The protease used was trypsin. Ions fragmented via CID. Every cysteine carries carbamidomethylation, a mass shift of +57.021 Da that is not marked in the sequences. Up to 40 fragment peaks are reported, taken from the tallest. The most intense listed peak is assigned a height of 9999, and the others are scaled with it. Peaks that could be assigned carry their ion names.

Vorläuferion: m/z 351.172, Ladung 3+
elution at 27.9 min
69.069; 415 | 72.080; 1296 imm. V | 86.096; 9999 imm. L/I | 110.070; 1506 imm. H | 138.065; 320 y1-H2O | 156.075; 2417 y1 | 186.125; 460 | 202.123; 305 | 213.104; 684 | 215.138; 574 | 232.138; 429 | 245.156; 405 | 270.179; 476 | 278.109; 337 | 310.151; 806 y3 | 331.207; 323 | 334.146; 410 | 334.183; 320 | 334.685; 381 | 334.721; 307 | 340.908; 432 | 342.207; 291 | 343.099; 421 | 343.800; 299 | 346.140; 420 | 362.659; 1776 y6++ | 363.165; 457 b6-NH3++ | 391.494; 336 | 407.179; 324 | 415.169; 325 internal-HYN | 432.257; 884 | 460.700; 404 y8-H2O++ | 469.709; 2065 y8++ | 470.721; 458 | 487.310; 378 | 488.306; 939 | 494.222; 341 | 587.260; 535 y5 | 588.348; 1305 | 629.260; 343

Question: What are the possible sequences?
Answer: IDVHYNPGH
Match confidence: 98%